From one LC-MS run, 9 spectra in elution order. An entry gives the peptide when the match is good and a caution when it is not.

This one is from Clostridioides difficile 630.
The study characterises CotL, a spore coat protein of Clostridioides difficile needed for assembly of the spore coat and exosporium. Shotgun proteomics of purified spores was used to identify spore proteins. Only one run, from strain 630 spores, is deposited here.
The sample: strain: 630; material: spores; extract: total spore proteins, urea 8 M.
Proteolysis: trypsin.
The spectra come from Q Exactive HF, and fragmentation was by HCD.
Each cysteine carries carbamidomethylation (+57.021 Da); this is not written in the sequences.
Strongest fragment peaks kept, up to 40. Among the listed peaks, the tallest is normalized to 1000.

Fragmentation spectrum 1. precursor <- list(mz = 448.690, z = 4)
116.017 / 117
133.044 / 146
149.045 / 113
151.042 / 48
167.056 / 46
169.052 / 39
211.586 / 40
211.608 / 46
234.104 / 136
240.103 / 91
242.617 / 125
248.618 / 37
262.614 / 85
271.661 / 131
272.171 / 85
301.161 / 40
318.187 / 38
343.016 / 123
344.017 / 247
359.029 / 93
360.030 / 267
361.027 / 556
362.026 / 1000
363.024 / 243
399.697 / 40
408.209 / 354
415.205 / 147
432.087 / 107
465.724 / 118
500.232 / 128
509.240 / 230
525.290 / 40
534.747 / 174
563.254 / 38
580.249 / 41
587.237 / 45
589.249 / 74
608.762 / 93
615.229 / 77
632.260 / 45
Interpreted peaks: none
Suggested sequence: not identified
Neutral mass: 1790.731 Da

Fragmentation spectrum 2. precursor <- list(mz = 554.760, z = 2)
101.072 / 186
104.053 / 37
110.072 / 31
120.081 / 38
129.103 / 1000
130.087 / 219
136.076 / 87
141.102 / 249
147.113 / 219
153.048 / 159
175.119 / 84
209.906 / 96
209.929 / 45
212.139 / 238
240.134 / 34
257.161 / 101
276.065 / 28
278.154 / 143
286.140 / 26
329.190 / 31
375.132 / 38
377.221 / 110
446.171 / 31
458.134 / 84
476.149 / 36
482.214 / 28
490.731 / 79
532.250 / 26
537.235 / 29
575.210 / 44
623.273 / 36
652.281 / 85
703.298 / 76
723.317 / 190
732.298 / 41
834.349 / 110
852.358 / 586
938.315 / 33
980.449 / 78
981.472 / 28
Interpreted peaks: none
Suggested sequence: unknown
Neutral mass: 1107.505 Da

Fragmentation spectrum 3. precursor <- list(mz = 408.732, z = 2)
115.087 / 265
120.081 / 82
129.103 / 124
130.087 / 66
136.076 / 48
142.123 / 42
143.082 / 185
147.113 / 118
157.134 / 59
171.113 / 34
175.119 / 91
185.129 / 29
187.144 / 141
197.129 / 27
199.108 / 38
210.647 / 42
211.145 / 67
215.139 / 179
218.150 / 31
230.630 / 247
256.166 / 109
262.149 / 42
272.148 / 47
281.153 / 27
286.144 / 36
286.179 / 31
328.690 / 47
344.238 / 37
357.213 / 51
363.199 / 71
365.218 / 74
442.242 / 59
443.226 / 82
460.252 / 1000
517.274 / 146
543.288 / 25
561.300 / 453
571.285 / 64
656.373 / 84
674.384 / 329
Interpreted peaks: 175.12 y1 +R | 262.15 y2 +S | 561.30 y5 +ELG | 281.15 y5(2+) | 674.38 y6 +L | 143.08 b2 +AA | 256.17 b3 +L | 543.29 y5-H2O | 272.15 y5-H2O(2+) | 656.37 y6-H2O | 328.69 y6-H2O(2+) | 115.09 a2
Suggested sequence: AALELGSR, probability 35%
Neutral mass: 815.449 Da

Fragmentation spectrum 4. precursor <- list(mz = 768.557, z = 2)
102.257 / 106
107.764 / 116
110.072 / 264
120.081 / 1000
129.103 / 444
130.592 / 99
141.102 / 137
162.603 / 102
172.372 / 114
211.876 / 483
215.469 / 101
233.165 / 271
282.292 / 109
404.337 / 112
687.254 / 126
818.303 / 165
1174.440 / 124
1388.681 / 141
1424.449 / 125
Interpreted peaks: none
Suggested sequence: no reliable match
Neutral mass: 1535.099 Da

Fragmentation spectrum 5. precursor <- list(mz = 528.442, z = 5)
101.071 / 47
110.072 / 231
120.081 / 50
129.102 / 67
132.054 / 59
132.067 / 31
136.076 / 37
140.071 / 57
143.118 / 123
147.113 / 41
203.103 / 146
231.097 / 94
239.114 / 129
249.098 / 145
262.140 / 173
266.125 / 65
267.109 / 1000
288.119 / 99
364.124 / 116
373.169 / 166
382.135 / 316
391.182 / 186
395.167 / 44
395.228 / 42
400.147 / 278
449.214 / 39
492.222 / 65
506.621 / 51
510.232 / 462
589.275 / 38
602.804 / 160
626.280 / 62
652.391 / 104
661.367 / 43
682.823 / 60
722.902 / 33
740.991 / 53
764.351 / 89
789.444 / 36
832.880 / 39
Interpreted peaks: none
Suggested sequence: unidentified
Neutral mass: 2637.174 Da

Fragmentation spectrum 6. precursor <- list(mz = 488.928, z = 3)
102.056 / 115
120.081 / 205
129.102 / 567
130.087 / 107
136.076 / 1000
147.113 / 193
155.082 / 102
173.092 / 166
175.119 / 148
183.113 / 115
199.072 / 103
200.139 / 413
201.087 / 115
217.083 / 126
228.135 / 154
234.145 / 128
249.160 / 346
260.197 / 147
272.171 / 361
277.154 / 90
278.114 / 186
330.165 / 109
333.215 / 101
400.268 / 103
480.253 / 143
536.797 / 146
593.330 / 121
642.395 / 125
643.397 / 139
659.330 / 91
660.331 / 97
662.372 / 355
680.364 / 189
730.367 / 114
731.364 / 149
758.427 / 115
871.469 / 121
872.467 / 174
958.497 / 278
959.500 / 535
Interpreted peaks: 147.11 y1 +K | 260.20 y2 +I | 593.33 y5 +GFE | 680.36 y6 +S | 129.10 y1-H2O | 130.09 y1-NH3 | 102.06 imm E | 120.08 imm F
Suggested sequence: VKNNLSESGFEIK, probability 90%
Intensity explained: 20%
Protein match: 3-dehydroquinate synthase (aroB, Q187E4)
Neutral mass: 1463.762 Da
Probably mixed in: IYNLSNDEIKPR, 3+, precursor 487.93. Ions: 175.12 y1 | 272.17 y2 | 277.15 b2 | 400.27 y3 | 642.40 y5 | 871.47 y7 | 958.50 y8

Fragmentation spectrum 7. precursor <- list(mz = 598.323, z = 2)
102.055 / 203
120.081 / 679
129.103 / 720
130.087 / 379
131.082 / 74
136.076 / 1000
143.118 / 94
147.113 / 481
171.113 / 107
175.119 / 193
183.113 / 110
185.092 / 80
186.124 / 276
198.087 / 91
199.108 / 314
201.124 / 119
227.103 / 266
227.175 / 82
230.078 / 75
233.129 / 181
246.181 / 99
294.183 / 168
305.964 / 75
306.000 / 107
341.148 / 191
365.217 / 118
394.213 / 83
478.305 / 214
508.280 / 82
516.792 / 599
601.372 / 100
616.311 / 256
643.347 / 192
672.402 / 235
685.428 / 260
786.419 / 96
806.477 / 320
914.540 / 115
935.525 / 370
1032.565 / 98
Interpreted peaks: 147.11 y1 +K | 294.18 y2 +F | 365.22 y3 +A | 478.31 y4 +L | 806.48 y7 +NTI | 935.53 y8 +E | 1032.57 y9 +P | 516.79 y9(2+) | 129.10 y1-H2O | 130.09 y1-NH3 | 508.28 y9-NH3(2+) | 233.13 a2 | 199.11 int(PE-CO) | 227.10 int(PE) | 227.18 int(IL) | 341.15 int(PEN) | 102.06 imm E | 120.08 imm F | 136.08 imm Y
Suggested sequence: YPENTILAFK, probability 98%
Intensity explained: 69%
Protein match: Glycerophosphoryl diester phosphodiesterase (glpQ, Q18BR5)
Neutral mass: 1194.631 Da

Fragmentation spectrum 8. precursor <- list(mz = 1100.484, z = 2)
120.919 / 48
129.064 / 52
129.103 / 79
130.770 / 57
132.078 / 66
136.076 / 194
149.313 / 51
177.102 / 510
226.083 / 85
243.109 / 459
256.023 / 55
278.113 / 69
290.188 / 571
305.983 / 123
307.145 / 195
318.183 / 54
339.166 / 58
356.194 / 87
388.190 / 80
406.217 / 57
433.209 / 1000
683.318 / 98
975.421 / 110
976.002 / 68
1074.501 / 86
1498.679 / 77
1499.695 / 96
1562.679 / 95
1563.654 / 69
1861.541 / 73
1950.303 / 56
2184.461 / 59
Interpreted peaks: 307.15 y2 +CK | 406.22 y3 +V | 683.32 y5 +NY | 975.42 y7 +YE | 1074.50 y8 +V | 243.11 b2 +NQ | 356.19 b3 +L | 129.10 y1-H2O | 226.08 b2-NH3 | 339.17 b3-NH3 | 136.08 imm Y
Suggested sequence: NQLYNDTNYVYENYVCK, probability 90%
Intensity explained: 31%
Protein match: Riboflavin biosynthesis protein (ribC, Q18BI2)
Neutral mass: 2198.953 Da

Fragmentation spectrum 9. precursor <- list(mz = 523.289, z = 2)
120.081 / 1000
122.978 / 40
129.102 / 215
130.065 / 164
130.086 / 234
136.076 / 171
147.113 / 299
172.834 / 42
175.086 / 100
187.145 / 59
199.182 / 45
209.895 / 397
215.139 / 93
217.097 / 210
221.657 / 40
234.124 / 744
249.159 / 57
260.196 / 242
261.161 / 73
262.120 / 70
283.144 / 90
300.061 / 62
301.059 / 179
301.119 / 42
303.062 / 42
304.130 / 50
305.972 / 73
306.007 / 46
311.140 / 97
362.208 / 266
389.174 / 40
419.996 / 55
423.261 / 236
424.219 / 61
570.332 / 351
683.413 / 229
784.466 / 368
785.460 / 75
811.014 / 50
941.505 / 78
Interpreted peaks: 147.11 y1 +K | 260.20 y2 +L | 423.26 y3 +Y | 570.33 y4 +F | 683.41 y5 +L | 784.47 y6 +T | 262.12 b2 +NF | 129.10 y1-H2O | 130.09 y1-NH3 | 234.12 a2 | 187.15 int(TL-CO) | 215.14 int(TL) | 261.16 int(LF) | 283.14 int(FY-CO) | 311.14 int(FY) | 362.21 int(FTL) | 120.08 imm F | 136.08 imm Y
Suggested sequence: NFTLFYLK, probability 98%
Intensity explained: 71%
Protein match: Nitroreductase (CD630_25720, Q182R2)
Neutral mass: 1044.563 Da